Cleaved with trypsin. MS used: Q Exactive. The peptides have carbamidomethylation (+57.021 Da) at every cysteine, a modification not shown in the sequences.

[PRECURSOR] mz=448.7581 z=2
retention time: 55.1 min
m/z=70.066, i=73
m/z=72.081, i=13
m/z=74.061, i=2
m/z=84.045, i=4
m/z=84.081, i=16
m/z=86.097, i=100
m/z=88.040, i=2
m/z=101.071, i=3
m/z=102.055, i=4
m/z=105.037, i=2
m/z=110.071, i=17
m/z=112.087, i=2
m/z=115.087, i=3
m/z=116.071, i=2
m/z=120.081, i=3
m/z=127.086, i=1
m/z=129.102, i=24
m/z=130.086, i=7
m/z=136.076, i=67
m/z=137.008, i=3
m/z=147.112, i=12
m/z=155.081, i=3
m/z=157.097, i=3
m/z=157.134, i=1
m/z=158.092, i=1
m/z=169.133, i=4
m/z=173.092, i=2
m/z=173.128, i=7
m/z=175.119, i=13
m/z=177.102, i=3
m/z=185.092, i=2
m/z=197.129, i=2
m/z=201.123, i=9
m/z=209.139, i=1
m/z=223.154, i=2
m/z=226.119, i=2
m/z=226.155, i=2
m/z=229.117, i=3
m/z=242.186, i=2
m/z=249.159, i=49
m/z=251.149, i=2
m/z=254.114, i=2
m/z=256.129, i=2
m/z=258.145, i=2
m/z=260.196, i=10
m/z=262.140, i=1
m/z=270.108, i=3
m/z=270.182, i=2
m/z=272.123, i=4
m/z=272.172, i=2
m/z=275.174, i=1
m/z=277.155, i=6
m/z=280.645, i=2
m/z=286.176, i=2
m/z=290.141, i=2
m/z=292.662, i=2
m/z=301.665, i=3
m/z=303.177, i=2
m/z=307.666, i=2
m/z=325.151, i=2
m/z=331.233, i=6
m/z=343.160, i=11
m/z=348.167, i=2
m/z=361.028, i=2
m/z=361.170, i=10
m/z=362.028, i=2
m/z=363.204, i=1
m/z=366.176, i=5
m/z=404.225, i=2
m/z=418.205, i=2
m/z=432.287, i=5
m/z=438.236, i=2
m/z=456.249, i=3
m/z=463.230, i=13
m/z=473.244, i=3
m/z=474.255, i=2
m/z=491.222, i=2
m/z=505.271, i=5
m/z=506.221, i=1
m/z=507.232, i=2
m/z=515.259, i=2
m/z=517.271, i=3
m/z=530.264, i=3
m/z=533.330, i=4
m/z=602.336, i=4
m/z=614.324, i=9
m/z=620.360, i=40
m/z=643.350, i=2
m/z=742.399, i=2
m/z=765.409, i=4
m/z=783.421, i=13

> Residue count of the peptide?
Residue count: 8.

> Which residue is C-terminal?
Lysine (K)

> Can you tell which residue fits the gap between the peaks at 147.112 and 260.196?
Measured gap 113.084 versus residue mass 113.084: a match to leucine or isoleucine (L/I).

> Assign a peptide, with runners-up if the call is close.
1. LYSTTALK (0.99)

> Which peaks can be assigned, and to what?
m/z 147.112: y1
m/z 260.196: y2
m/z 331.233: y3
m/z 533.330: y5
m/z 620.360: y6
m/z 783.421: y7
m/z 277.155: b2
m/z 129.102: y1-H2O
m/z 130.086: y1-NH3
m/z 242.186: y2-H2O
m/z 765.409: y7-H2O
m/z 249.159: a2
m/z 155.081: TA-H2O internal
m/z 173.092: TA internal
m/z 286.176: TAL internal
m/z 361.170: STTA internal
m/z 74.061: immonium T
m/z 84.081: immonium K-NH3
m/z 86.097: immonium L/I
m/z 136.076: immonium Y
Likely interfering peptide: HIDPPPAPVQDR (3+, m/z 447.90): y1 175.119, b2 251.149, b3 366.176, y3 418.205, b4 463.230, y4 517.271, y5 614.324